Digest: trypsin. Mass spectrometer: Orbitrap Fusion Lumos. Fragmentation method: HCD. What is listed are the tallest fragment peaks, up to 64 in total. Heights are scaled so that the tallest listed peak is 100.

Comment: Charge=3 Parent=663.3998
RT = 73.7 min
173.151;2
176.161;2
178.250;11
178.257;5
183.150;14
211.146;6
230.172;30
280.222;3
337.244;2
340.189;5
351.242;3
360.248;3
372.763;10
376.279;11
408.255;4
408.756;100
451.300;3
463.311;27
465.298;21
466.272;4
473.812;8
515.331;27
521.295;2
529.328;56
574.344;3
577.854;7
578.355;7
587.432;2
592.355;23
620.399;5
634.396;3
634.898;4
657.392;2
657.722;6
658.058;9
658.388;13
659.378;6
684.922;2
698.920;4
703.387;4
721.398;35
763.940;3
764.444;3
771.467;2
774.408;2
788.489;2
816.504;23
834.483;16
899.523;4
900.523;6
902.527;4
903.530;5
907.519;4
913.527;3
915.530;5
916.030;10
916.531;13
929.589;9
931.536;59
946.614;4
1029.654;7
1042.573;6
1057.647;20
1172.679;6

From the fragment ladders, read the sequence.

The 3+ precursor ion, m/z 663.3998, has neutral mass 1987.178 Da.

Starting from water plus a proton (19.018), the y series reads from the C-terminus:
y1 376.279: +357.261 = K(+229.16)
y2 463.311: +87.032 = S
y3 592.355: +129.044 = E
y4 721.398: +129.043 = E
y5 834.483: +113.085 = L/I
y6 931.536: +97.053 = P
y8 1172.679: +241.143 = perhaps L/I + Q (order unknown)
The last y ion falls 815.51 short of MH+, which corresponds to a stretch of undetermined residues

Starting from a proton (1.007), the b series reads from the N-terminus:
b1 587.432: +586.425 = K(+229.16) with the terminal +229.16
b3 816.504: +229.072 = perhaps D + N (order unknown)
b4 929.589: +113.085 = L/I
b5 1057.647: +128.058 = Q

The steps fix [+229.1629]-K[+229.1629](229.072 Da)LQPLEESK[+229.1629], where a mass stands for residues that they leave open. Mass does not tell L from I, so L stands for either.

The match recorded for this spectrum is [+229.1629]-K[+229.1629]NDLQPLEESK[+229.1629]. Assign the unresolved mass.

ND weighs 229.070, for the gap of 229.072.
The peptide's calculated mass is 1987.156 Da.

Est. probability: 99%
Labelled peaks: PL-CO internal = 183.15, PL internal = 211.15, tag ion = 230.17, PLE internal = 340.19, b2²⁺ = 351.24, y1 = 376.28, b3²⁺ = 408.76, y2 = 463.31, b4²⁺ = 465.30, y6²⁺ = 466.27, y7-H2O²⁺ = 521.30, b5²⁺ = 529.33, y3-H2O = 574.34, b6²⁺ = 577.85, b6²⁺ 13C = 578.36, b1 = 587.43, y3 = 592.36, b7²⁺ = 634.40, b7²⁺ 13C = 634.90, parent-H2O³⁺ = 657.39, parent-NH3³⁺ = 657.72, parent-NH3³⁺ 13C = 658.06, parent-NH3³⁺ 13C2 = 658.39, b8²⁺ = 698.92, y4-H2O = 703.39, y4 = 721.40, b3 = 816.50, y5 = 834.48, y6-H2O = 913.53, b4 = 929.59, y6 = 931.54, a5 = 1029.65, y7-NH3 = 1042.57, b5 = 1057.65, y8 = 1172.68